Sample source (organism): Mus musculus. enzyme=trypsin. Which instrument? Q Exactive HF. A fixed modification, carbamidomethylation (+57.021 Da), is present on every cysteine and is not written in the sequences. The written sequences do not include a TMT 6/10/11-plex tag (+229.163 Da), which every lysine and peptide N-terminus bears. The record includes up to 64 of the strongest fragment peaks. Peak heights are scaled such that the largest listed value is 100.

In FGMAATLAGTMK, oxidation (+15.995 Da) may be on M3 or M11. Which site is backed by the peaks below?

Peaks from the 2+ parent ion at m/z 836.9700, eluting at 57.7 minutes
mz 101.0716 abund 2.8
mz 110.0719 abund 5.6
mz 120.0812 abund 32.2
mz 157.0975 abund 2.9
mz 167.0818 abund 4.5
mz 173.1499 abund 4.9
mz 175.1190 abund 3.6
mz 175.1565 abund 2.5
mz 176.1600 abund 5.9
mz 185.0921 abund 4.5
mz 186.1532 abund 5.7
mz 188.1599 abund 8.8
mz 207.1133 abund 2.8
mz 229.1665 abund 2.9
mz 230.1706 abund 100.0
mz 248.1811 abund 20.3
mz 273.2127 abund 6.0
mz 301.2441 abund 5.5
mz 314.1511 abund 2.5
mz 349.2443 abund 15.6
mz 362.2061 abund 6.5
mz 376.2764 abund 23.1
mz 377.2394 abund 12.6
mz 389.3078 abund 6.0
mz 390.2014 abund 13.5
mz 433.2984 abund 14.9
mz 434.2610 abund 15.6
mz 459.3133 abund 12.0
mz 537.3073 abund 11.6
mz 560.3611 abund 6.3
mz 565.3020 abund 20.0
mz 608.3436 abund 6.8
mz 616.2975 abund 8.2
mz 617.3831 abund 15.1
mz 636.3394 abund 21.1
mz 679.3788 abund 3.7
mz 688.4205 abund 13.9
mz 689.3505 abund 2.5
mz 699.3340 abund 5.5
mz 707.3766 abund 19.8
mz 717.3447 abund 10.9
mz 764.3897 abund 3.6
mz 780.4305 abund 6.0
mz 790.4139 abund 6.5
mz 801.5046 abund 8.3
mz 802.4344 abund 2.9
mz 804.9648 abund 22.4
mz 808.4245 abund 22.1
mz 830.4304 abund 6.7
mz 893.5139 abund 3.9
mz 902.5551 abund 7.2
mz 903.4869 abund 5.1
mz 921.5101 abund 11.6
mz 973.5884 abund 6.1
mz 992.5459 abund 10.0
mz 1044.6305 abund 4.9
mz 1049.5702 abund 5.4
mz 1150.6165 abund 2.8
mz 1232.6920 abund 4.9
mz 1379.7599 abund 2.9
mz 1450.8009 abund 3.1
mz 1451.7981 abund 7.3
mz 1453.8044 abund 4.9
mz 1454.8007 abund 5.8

The modification must be on M11, not on M3, to fit b3 at 565.3020, b4 at 636.3394 and b6 at 808.4245. The site is M11, and the peptide is written FGMAATLAGTM[Oxidation]K.

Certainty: good
Interpreted peaks: 120.0812 is imm F | 230.1706 is cleaved tag | 349.2443 is a1 | 376.2764 is y1 | 377.2394 is b1 | 434.2610 is b2 | 459.3133 is y2-CH4SO | 537.3073 is a3 | 560.3611 is y3-CH4SO | 565.3020 is b3 | 608.3436 is a4 | 617.3831 is y4-CH4SO | 636.3394 is b4 | 679.3788 is a5 | 688.4205 is y5-CH4SO | 707.3766 is b5 | 780.4305 is a6 | 790.4139 is b6-H2O | 801.5046 is y6-CH4SO | 804.9648 is p-CH4SO++ | 808.4245 is b6 | 893.5139 is a7 | 902.5551 is y7-CH4SO | 921.5101 is b7 | 973.5884 is y8-CH4SO | 992.5459 is b8 | 1044.6305 is y9-CH4SO | 1049.5702 is b9 | 1150.6165 is b10 | 1232.6920 is y11-CH4SO